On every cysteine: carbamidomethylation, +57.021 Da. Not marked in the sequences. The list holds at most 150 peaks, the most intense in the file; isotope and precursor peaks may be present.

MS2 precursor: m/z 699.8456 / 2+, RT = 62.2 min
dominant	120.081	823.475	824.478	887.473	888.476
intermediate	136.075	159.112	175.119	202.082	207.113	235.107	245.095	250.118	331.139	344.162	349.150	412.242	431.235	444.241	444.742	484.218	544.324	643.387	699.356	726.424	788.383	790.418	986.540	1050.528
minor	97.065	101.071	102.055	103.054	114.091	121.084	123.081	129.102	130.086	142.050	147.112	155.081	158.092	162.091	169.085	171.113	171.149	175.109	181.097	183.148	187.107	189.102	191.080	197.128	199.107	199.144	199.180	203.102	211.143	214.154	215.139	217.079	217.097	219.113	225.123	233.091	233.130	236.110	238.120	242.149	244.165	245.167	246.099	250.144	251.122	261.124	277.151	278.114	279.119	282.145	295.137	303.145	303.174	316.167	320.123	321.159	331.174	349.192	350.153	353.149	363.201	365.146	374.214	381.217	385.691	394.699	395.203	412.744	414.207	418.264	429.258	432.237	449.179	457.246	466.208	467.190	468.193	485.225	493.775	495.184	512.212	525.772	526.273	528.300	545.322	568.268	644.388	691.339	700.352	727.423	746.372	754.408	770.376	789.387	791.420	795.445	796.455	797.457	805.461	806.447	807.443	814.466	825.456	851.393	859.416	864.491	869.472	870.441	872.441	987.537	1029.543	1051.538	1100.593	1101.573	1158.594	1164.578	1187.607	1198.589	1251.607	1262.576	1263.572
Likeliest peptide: FSNYPM[Oxidation]VLGAQR (0.99)
Mods: oxidation on M6
Monoisotopic mass: 1397.6762 Da
Mass error: +0.3 ppm
Matched intensity: 78%
Backbone bonds with an ion: 11 of 11
Peak assignments:
101.07  imm. Q
120.08  imm. F
121.08  imm. F M+1
136.08  imm. Y
158.09  y1-NH3
171.11  internal LG
175.12  y1
202.08  internal SN
207.11  a2
217.10  b2-H2O
233.13  internal YP-CO
235.11  b2
236.11  b2 M+1
242.15  internal LGA
245.10  internal PM[Oxidation]
246.10  internal PM[Oxidation] M+1
250.12  internal NY-CO
251.12  internal NY-CO M+1
261.12  internal YP
278.11  internal NY
303.17  y2
331.14  b3-H2O
344.16  internal PM[Oxidation]V
349.15  b3
350.15  b3 M+1
365.15  internal SNY
374.21  y3
412.24  y8-CH4SO^2
412.74  y8-CH4SO^2 M+1
414.21  y4-NH3
431.24  y4
432.24  y4 M+1
444.24  y8^2
444.74  y8^2 M+1
457.25  internal PM[Oxidation]VL
484.22  a4
485.23  a4 M+1
493.78  y9-CH4SO^2
495.18  b4-NH3
512.21  b4
525.77  y9^2
526.27  y9^2 M+1
544.32  y5
545.32  y5 M+1
643.39  y6
644.39  y6 M+1
726.42  y7-CH4SO
727.42  y7-CH4SO M+1
790.42  y7
791.42  y7 M+1
823.48  y8-CH4SO
824.48  y8-CH4SO M+1
870.44  y8-NH3
887.47  y8
888.48  y8 M+1
986.54  y9-CH4SO
987.54  y9-CH4SO M+1
1050.53  y9
1051.54  y9 M+1
1164.58  y10
1187.61  y11-CH4SO
1251.61  y11

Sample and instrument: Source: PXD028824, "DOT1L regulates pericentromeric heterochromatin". Species sampled: Mus musculus. HA-DOT1L co-immunoprecipitation from mouse ESCs, eluate run on 1D SDS-PAGE, gel band in-gel trypsin digested; nanoACQUITY UPLC C18 nanoLC coupled to Q Exactive Plus, HCD data-dependent MS/MS. Sample details: material: embryonic stem cells. The digestion used trypsin. Tandem mass spectra were obtained on Q Exactive Plus.